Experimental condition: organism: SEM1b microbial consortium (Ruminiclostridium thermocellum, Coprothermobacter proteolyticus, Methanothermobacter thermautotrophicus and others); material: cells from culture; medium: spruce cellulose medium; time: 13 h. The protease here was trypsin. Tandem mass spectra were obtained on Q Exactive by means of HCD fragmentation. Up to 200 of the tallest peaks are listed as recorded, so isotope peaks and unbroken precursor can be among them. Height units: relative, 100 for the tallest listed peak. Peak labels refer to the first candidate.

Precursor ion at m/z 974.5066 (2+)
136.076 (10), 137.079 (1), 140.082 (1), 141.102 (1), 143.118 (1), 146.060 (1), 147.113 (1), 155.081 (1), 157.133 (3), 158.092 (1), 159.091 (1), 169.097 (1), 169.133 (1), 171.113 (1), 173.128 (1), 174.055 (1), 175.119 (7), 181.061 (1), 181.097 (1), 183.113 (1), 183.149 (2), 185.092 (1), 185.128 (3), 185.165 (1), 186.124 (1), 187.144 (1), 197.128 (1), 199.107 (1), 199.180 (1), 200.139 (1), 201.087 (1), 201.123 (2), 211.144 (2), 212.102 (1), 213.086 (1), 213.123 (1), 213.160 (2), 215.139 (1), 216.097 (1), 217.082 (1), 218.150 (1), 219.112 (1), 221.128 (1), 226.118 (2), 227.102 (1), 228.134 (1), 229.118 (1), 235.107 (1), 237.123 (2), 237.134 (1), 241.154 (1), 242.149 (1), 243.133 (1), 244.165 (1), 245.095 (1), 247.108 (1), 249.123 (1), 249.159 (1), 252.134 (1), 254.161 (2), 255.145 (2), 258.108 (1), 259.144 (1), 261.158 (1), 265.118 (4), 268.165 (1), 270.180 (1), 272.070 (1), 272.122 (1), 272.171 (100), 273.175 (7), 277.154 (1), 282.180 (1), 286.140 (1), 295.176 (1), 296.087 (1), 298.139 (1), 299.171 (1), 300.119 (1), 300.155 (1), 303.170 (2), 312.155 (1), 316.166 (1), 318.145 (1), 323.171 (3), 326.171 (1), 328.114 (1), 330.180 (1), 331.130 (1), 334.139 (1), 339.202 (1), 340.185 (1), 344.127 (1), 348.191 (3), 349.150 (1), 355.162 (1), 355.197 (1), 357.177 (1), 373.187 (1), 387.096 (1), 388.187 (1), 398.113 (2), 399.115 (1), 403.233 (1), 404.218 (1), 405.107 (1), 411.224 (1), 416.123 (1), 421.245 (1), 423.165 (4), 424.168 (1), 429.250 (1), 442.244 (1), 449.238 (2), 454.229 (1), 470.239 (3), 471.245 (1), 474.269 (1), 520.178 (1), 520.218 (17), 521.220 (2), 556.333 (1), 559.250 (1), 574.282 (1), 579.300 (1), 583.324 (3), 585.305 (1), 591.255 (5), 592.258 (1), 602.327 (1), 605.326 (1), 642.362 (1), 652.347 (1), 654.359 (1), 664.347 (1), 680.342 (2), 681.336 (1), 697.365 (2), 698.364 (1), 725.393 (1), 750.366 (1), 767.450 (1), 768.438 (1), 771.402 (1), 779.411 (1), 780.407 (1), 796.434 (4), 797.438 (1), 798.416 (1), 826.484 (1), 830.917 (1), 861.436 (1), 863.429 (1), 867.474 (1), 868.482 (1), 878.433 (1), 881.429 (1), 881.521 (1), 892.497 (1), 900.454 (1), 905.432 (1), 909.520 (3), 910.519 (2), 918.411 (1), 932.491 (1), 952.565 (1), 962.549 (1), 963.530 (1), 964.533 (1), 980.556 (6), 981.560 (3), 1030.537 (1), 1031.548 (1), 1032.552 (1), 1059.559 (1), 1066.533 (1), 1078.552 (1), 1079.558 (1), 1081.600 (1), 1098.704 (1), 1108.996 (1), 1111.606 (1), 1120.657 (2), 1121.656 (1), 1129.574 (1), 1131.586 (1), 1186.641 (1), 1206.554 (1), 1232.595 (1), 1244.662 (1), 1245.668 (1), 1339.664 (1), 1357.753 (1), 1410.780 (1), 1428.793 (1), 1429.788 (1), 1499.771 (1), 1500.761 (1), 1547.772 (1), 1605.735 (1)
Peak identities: {"136.076": "imm. Y", "137.079": "imm. Y isotope", "141.102": "internal PA-CO", "155.081": "internal PG", "157.133": "a2", "158.092": "y1-NH3", "169.097": "internal PA", "171.113": "internal TP-CO", "175.119": "y1", "181.097": "internal TP-H2O", "185.128": "b2", "185.165": "internal VL-CO", "199.107": "internal TP", "200.139": "internal LN-CO", "213.160": "internal VL", "219.112": "internal AF", "226.118": "internal GPA", "228.134": "internal LN", "237.123": "internal YT-CO", "247.108": "internal YT-H2O", "249.159": "internal IY-CO", "252.134": "internal PGP", "254.161": "y2-H2O", "255.145": "y2-NH3", "261.158": "internal FL", "265.118": "internal YT", "272.171": "y2", "273.175": "y2 isotope", "277.154": "internal IY", "282.180": "internal LAP", "316.166": "internal PAF", "323.171": "internal PGPA", "330.180": "b3-H2O", "348.191": "b3", "373.187": "internal GPAF", "421.245": "a4", "423.165": "y3", "424.168": "y3 isotope", "429.250": "internal PAFL", "449.238": "b4", "470.239": "internal PGPAF", "471.245": "internal PGPAF isotope", "474.269": "internal FLNV", "520.218": "y4", "521.220": "y4 isotope", "583.324": "internal PGPAFL", "585.305": "b6-H2O", "591.255": "y5", "592.258": "y5 isotope", "642.362": "internal PAFLNV", "771.402": "b8", "900.454": "b9-H2O", "1030.537": "y9", "1031.548": "b10", "1032.552": "b10 isotope", "1244.662": "b12", "1245.668": "b12 isotope", "1357.753": "b13", "1410.780": "b14-H2O", "1428.793": "b14", "1429.788": "b14 isotope", "1499.771": "y14"}
First choice: AIYTPGPAFLNVLAPC(+47.98)PR (possible, 40%)